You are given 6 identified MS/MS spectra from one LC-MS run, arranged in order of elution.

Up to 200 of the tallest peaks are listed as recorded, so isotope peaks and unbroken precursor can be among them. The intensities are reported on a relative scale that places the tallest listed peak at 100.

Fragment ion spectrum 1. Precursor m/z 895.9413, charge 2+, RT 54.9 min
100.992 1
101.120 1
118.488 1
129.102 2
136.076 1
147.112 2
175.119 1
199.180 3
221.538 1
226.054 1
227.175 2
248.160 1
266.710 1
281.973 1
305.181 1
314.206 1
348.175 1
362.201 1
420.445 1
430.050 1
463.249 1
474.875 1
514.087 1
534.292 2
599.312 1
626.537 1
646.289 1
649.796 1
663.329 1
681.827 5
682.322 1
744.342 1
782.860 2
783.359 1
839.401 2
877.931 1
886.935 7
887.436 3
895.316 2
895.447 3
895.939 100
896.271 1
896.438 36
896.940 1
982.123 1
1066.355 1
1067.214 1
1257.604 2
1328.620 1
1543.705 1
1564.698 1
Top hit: IISDAEDRVEEATGGTK
Est. probability: 0.99
Alternative assignments: none
Bonds covered: 12 of 16
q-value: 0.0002
Protein's organism: Marchantia polymorpha
Measured neutral mass: 1789.868 Da
Matched peaks: y1-18 129.102 | y1 147.112 | a2 199.180 | b2 227.175 | y2 248.160 | y3 305.181 | b3 314.206 | y4 362.201 | y5 463.249 | y6 534.292 | y7 663.329 | y13^2+ 681.827 | y13^2+ M+1 682.322 | b7 744.342 | y15^2+ 782.860 | y15^2+ M+1 783.359 | y16^2+ 839.401 | precursor-18^2+ 886.935 | precursor-18^2+ M+1 887.436 | precursor^2+ 895.939 | precursor^2+ M+1 896.438 | precursor^2+ M+2 896.940 | b11 1257.604 | b12 1328.620 | b15 1543.705 | y15 1564.698

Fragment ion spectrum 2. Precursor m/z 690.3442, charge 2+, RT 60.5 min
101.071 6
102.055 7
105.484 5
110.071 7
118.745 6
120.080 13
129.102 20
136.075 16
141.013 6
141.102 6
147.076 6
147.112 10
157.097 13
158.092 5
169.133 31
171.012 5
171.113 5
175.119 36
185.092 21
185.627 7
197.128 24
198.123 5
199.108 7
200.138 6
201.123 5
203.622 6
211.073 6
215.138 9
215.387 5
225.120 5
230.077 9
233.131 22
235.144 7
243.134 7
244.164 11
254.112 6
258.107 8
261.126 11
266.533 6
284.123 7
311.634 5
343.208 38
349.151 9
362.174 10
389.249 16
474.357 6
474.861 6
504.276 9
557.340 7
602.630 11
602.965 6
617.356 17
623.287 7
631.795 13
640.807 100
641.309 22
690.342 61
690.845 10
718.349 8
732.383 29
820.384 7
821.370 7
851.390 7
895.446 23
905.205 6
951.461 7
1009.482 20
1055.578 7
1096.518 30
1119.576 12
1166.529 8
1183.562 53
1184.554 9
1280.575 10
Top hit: VPSSNYDLDTIR
Est. probability: 0.99
Alternative assignments: none
Bonds covered: 10 of 11
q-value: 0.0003
Measured neutral mass: 1378.674 Da
Matched peaks: Y immonium 136.075 | int PS-28 157.097 | y1-17 158.092 | a2 169.133 | y1 175.119 | int PS 185.092 | b2 197.128 | int TI 215.138 | y3 389.249 | y4 504.276 | y5 617.356 | y11-18^2+ 631.795 | y11^2+ 640.807 | y11^2+ M+1 641.309 | precursor^2+ 690.342 | precursor^2+ M+1 690.845 | y6 732.383 | y7 895.446 | y8 1009.482 | y9 1096.518 | y10-17 1166.529 | y10 1183.562

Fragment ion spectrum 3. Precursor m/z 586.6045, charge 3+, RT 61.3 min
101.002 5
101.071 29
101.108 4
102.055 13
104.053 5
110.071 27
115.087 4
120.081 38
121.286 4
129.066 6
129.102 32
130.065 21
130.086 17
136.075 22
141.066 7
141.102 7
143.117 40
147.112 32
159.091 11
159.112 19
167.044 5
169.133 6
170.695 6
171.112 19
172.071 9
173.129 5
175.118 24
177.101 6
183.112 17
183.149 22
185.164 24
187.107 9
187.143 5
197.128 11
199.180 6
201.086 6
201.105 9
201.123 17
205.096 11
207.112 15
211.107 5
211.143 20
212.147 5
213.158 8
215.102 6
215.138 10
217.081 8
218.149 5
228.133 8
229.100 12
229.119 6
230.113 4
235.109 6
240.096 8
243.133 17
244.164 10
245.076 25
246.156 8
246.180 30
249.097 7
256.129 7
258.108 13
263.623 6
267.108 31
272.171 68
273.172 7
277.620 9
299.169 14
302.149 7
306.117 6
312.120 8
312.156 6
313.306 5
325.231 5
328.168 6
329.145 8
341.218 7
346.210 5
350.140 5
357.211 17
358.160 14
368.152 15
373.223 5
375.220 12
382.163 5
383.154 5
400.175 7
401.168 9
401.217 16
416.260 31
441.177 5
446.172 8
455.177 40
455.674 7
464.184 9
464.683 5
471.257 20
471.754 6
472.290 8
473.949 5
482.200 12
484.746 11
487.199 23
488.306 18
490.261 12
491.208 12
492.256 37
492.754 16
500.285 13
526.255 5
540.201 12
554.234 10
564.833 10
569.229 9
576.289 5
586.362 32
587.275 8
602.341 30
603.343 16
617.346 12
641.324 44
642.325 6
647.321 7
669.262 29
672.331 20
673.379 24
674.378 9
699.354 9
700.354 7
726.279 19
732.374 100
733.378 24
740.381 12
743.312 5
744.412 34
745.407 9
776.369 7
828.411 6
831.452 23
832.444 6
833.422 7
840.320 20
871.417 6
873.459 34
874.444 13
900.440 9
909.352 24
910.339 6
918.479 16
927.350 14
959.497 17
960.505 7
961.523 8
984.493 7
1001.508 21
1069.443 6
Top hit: HETWDGNSVDEIEVK
Est. probability: 0.99
Alternative assignments: none
Bonds covered: 13 of 14
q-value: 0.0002
Measured neutral mass: 1756.792 Da
Matched peaks: K immonium 101.108 | E immonium 102.055 | H immonium 110.071 | y1-18 129.102 | y1-17 130.086 | y1 147.112 | W immonium 159.091 | y2 246.180 | b2-18 249.097 | b2 267.108 | b4^2+ 277.620 | b3-18 350.140 | y3-18 357.211 | int DEI 358.160 | b3 368.152 | y3 375.220 | b8-18^2+ 455.177 | b8-18^2+ M+1 455.674 | b8^2+ 464.184 | b8^2+ M+1 464.683 | int DEIE 487.199 | y4 488.306 | b4 554.234 | y5 617.346 | b5 669.262 | b6 726.279 | y6 732.374 | y6 M+1 733.378 | y7 831.452 | b7 840.320 | b8-18 909.352 | b8-17 910.339 | y8 918.479 | b8 927.350

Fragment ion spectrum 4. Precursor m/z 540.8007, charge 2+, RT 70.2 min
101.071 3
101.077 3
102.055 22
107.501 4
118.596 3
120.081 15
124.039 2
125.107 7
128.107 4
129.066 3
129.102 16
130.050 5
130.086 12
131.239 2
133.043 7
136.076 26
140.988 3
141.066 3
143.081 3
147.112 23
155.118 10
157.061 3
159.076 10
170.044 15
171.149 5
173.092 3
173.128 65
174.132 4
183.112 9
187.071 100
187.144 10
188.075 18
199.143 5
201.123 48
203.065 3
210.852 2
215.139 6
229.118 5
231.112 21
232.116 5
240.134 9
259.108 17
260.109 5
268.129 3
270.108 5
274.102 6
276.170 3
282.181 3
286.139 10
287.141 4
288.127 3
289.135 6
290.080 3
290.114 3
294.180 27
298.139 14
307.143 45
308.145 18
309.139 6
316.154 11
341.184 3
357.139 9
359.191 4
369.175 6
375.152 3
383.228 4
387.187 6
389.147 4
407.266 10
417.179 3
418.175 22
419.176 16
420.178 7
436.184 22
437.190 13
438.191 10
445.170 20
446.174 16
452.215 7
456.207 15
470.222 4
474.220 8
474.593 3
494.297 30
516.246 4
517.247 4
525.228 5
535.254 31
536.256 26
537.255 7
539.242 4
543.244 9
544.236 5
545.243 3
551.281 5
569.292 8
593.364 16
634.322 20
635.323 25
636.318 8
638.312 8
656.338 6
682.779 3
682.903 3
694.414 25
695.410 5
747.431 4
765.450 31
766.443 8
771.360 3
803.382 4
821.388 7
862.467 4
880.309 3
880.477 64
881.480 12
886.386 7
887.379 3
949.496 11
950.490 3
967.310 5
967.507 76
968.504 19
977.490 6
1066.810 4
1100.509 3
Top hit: LSDATVSIFK
Est. probability: 0.99
Alternative assignments: none
Bonds covered: 9 of 9
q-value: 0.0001
Measured neutral mass: 1079.587 Da
Matched peaks: F immonium 120.081 | y1-18 129.102 | y1-17 130.086 | y1 147.112 | int DA-28 159.076 | int AT 173.092 | a2 173.128 | a2 M+1 174.132 | b2-18 183.112 | int DA 187.071 | int DA M+1 188.075 | b2 201.123 | int SD 203.065 | int SDA 274.102 | y2-18 276.170 | y2 294.180 | b3-18 298.139 | b3 316.154 | a4 359.191 | b4-18 369.175 | int SDAT 375.152 | y7^2+ 383.228 | b4 387.187 | y3 407.266 | b5-18 470.222 | y4 494.297 | b6-18 569.292 | y5 593.364 | y6 694.414 | y7 765.450 | y8-18 862.467 | y8 880.477 | y8 M+1 881.480 | y9-18 949.496 | y9 967.507 | y9 M+1 968.504

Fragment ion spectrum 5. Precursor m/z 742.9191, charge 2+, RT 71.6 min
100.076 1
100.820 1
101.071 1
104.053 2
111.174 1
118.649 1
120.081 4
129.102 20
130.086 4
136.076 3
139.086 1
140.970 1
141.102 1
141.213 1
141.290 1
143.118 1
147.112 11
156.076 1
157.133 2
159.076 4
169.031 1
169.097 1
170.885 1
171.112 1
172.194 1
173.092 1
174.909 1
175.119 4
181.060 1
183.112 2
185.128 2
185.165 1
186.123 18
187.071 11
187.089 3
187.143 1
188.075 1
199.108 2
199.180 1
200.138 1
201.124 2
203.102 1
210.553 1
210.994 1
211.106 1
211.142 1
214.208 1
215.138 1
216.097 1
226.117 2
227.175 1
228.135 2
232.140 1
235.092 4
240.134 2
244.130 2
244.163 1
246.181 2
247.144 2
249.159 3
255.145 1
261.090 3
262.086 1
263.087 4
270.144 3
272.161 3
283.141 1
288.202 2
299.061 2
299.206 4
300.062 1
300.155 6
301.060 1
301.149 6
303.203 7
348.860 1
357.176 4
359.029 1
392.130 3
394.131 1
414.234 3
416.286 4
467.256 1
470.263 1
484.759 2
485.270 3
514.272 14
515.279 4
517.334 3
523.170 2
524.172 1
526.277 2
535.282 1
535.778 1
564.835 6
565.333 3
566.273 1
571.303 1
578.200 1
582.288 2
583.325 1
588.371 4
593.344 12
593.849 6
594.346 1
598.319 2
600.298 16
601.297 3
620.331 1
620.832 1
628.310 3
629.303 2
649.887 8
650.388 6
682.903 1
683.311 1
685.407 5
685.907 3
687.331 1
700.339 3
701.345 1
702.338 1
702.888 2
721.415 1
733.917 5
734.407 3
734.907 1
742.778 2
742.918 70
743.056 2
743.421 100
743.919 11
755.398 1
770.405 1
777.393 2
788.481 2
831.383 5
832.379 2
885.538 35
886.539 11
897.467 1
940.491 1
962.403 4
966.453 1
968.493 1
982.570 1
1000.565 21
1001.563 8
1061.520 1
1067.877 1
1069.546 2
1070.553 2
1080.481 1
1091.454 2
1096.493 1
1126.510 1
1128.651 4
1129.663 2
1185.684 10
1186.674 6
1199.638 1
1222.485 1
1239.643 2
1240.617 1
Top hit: DALGKDPSLATLGVK
Est. probability: 0.99
Alternative assignments: none
Bonds covered: 13 of 14
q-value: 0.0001
Measured neutral mass: 1483.824 Da
Matched peaks: y1-18 129.102 | y1-17 130.086 | int LG-28 143.118 | y1 147.112 | int AL-28 157.133 | a2 159.076 | int LG 171.112 | int AT 173.092 | int SL-18 183.112 | int AL 185.128 | int GK 186.123 | b2 187.071 | int TL-28 187.143 | b2 M+1 188.075 | int SL 201.124 | int TL 215.138 | int KD 244.130 | y2 246.181 | a3 272.161 | int LGK 299.206 | b3 300.155 | int GKD 301.149 | y3 303.203 | b4 357.176 | int LGKD 414.234 | y4 416.286 | b5-18 467.256 | int PSLAT 470.263 | b10^2+ 484.759 | b5 485.270 | y5 517.334 | b11-18^2+ 526.277 | b11^2+ 535.282 | y11^2+ 564.835 | y11^2+ M+1 565.333 | b6-18 582.288 | y6 588.371 | y12^2+ 593.344 | y12^2+ M+1 593.849 | y12^2+ M+2 594.346 | b6 600.298 | b6 M+1 601.297 | b13^2+ 620.331 | b13^2+ M+1 620.832 | y13^2+ 649.887 | y13^2+ M+1 650.388 | y14^2+ 685.407 | y14^2+ M+1 685.907 | precursor-18^2+ 733.917 | precursor-17^2+ 734.407 | precursor-17^2+ M+1 734.907 | precursor^2+ 742.918 | precursor^2+ M+1 743.421 | precursor^2+ M+2 743.919 | y8 788.481 | y9 885.538 | y9 M+1 886.539 | b9 897.467 | b10 968.493 | y10 1000.565 | y10 M+1 1001.563 | b11 1069.546 | b11 M+1 1070.553 | y11 1128.651 | y11 M+1 1129.663 | y12 1185.684 | b13 1239.643

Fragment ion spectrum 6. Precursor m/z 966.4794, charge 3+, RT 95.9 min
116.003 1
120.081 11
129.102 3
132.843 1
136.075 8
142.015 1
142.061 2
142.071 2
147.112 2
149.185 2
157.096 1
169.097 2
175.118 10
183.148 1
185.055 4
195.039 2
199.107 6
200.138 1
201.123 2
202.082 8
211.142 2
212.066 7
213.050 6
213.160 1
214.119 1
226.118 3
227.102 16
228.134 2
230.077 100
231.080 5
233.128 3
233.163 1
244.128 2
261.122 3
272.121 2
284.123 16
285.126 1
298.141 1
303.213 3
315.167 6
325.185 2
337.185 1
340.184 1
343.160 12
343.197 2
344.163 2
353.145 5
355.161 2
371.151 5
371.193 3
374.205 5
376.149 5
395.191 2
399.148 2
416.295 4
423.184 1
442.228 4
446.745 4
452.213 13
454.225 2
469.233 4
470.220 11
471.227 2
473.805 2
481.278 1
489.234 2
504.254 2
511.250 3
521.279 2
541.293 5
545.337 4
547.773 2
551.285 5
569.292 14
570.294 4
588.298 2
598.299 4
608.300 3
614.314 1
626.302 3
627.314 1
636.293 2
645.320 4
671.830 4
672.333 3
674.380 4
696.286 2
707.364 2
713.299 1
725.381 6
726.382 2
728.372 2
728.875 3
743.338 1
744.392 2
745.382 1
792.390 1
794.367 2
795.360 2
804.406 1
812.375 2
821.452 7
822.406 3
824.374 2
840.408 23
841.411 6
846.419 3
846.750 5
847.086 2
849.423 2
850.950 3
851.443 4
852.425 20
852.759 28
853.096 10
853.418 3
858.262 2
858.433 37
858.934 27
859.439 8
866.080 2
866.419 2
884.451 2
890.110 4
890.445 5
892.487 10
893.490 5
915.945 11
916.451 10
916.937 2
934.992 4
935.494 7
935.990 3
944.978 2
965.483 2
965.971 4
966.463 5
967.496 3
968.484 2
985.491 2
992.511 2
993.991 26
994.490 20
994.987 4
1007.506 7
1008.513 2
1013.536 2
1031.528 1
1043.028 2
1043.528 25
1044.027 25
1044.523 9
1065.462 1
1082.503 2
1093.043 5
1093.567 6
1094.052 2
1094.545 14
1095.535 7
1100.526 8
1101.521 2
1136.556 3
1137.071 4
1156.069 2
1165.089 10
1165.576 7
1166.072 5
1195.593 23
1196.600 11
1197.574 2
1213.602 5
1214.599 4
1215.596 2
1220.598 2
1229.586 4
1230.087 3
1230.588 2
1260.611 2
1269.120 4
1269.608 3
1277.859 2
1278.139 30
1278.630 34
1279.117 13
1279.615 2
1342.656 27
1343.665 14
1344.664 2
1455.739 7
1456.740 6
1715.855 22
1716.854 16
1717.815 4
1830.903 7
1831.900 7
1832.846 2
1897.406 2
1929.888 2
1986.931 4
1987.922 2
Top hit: DNLPEGSVVGVDPYLFTSDAFEELKR
Est. probability: 0.99
Alternative assignments: none
Bonds covered: 20 of 25
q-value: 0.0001
Measured neutral mass: 2896.416 Da
Matched peaks: F immonium 120.081 | int VG-28 129.102 | Y immonium 136.075 | int VG 157.096 | y1 175.118 | int LP-28 183.148 | int PE-28 199.107 | y3-17^2+ 200.138 | a2 202.082 | int LP 211.142 | b2-18 212.066 | b2-17 213.050 | int GSV-18 226.118 | int PE 227.102 | int NL 228.134 | b2 230.077 | b2 M+1 231.080 | int PY-28 233.128 | int GSV 244.128 | int PY 261.122 | int GVD 272.121 | int PEG 284.123 | int PEG M+1 285.126 | y2 303.213 | a3 315.167 | int NLP 325.185 | int LPE 340.184 | b3 343.160 | int GSVV 343.197 | b3 M+1 344.163 | int VGVD 371.193 | int PYL 374.205 | int DPY 376.149 | y3 416.295 | b4-17 423.184 | y7^2+ 446.745 | int NLPE 454.225 | int PEGSV 470.220 | int PEGSV M+1 471.227 | int DPYL 489.234 | y8^2+ 504.254 | y4 545.337 | y9^2+ 547.773 | int PEGSVV 569.292 | int PEGSVV M+1 570.294 | y10^2+ 598.299 | y11^2+ 671.830 | y11^2+ M+1 672.333 | y5 674.380 | b7-17 696.286 | b7 713.299 | y12^2+ 728.372 | y12^2+ M+1 728.875 | b8-18 794.367 | b8-17 795.360 | b8 812.375 | y6 821.452 | y14-18^2+ 849.423 | y23^3+ 852.425 | y23^3+ M+1 852.759 | y23^3+ M+2 853.096 | y14^2+ 858.433 | y14^2+ M+1 858.934 | y14^2+ M+2 859.439 | y7 892.487 | y7 M+1 893.490 | y15^2+ 915.945 | y15^2+ M+1 916.451 | y17^2+ 993.991 | y17^2+ M+1 994.490 | y17^2+ M+2 994.987 | y8 1007.506 | y8 M+1 1008.513 | y18^2+ 1043.528 | y18^2+ M+1 1044.027 | y18^2+ M+2 1044.523 | y9 1094.545 | y21-18^2+ 1156.069 | y21^2+ 1165.089 | y10 1195.593 | y10 M+1 1196.600 | y22-18^2+ 1220.598 | y23-18^2+ 1269.120 | y23^2+ 1278.139 | y23^2+ M+1 1278.630 | y11 1342.656 | y11 M+1 1343.665 | y11 M+2 1344.664 | y12 1455.739 | y12 M+1 1456.740 | y14 1715.855 | y14 M+1 1716.854 | y15 1830.903 | y15 M+1 1831.900

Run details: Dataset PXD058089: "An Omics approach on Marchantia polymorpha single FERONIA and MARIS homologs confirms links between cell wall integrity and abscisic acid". Origin (species): Marchantia polymorpha. Thalli with rhizoids ground, urea/DTT extraction, chloroform-methanol precipitation, trypsin digest; pooled library SCX StageTip fractionation; EASY-nLC 1200 C18 nanoLC, Q Exactive Plus, data-dependent Top15 HCD. Experimental condition: run type: fraction series; material: thallus with rhizoids; pooled conditions: Tak-1, Tak-2, Mpfer-1, Mpmri-1; extract: strong cation exchange fractionation; fraction: SCX fraction 6. Proteins were proteolysed with trypsin. Fragmentation: HCD; instrument: Q Exactive Plus.